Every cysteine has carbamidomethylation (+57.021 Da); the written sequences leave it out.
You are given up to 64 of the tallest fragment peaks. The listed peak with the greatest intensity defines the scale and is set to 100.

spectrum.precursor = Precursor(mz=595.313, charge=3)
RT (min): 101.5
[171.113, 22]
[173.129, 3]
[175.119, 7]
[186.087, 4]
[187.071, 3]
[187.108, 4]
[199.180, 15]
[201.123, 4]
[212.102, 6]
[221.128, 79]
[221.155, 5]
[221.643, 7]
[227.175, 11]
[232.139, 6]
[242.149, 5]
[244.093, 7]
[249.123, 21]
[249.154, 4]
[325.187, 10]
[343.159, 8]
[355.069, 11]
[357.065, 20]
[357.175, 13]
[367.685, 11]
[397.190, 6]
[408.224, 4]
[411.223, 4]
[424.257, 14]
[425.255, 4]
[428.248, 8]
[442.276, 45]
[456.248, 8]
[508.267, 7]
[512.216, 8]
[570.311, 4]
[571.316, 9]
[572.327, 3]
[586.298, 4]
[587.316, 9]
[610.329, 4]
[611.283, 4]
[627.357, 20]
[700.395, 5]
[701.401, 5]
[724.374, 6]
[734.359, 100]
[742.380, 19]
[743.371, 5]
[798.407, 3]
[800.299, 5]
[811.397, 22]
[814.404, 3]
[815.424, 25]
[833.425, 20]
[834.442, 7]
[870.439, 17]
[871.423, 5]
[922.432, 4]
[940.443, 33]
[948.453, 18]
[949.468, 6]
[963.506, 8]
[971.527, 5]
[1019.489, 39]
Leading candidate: NPLVYLDVGADGQPLGR 0.99
Modified residues: none
Calculated monoisotopic mass: 1782.9264 Da
Intensity explained: 28%
Bonds covered: 13 of 16
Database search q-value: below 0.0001
Protein match: Peptidyl-prolyl cis-trans isomerase (Ppif, G3HHA7)
Location: 44-60
Protein's organism: Cricetulus griseus
Neutral mass: 1782.917 Da
Explained peaks: y1+ at 175.119; y2+ at 232.139; y4+ at 442.276; y4++ at 221.643; y6+ at 627.357; y7+ at 742.380; y9+ at 870.439; b2+ at 212.102; b3+ at 325.187; b4+ at 424.257; b5+ at 587.316; b6+ at 700.395; b7+ at 815.424; b9+ at 971.527; y4-NH3+ at 425.255; y6-NH3+ at 610.329; y7-H2O+ at 724.374; b7-NH3+ at 798.407; internal GAD at 244.093; internal DVGA at 343.159
Likely also present: GIADVPEWFR/2 at m/z 595.30, with b2+ at 171.113; b3+ at 242.149; b4+ at 357.175; y3+ at 508.267; y5+ at 734.359; y6+ at 833.425; y7+ at 948.453; y8+ at 1019.489

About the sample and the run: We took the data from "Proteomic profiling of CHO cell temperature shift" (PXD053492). This sample is of Cricetulus griseus origin. Recorded for this sample: strain: CHO-K1 (monoclonal antibody producing); material: cells; medium: SFM-II; treatment: temperature shift to 31 °C. The digest was prepared with trypsin. Instrument: Orbitrap Eclipse, HCD.